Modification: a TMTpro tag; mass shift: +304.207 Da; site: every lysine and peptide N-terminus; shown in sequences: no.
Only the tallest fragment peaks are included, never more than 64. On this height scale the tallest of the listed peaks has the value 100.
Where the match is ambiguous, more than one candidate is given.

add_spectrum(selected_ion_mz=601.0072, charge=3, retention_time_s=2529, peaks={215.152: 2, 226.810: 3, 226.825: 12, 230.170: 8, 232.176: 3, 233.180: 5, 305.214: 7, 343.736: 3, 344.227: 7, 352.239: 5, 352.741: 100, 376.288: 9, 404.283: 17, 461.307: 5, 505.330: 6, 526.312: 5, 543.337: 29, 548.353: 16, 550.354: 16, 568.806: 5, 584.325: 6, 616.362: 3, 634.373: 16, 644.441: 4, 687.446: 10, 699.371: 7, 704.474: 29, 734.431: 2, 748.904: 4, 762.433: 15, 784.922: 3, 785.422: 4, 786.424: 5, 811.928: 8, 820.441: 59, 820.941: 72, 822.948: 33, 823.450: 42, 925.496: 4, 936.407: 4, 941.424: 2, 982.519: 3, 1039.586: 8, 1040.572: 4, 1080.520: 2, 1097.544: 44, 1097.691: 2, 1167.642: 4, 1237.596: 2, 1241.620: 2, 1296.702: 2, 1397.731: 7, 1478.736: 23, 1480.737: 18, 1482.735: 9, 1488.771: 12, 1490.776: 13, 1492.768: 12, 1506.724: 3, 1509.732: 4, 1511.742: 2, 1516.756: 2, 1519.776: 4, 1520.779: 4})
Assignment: VTEQYGDPKR
Confidence: high
Runners-up: none
Mods: only the fixed ones
Chemical formula: C67[13C]14H131N17[15N]4O24
Theoretical neutral mass: 1800.0027 Da
Matched intensity: 39%
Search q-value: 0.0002
Protein: Putative formiminoglutamase (Bd1603, Q6MMM4)
Location: 227-236
Organism: Bdellovibrio bacteriovorus
Residues whose order the peaks leave open: P8-R10
Identified fragments: 352.741 -> y3^2+, 1097.544 -> b7, 704.474 -> y3, 404.283 -> b1, 634.373 -> b3, 762.433 -> b4, 687.446 -> y3-NH3, 376.288 -> a1, 1039.586 -> y6, 344.227 -> y3-NH3^2+, 1397.731 -> y9, 305.214 -> tag ion, 699.371 -> y9^2+, 505.330 -> b2, 584.325 -> y7^2+, 925.496 -> b5, 1167.642 -> y7, 982.519 -> b6, 616.362 -> b3-H2O, 1080.520 -> b7-NH3

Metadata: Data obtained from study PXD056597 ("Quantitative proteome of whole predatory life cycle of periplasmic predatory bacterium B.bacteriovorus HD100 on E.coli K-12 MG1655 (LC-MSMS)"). Source organism: Bdellovibrio bacteriovorus HD100. Sample conditions: strain: HD100 and K-12 MG1655; material: cell pellet; genotype: wild type; medium: Ca/HEPES buffer. Protein cleavage by trypsin. These spectra were measured on Orbitrap Fusion Lumos.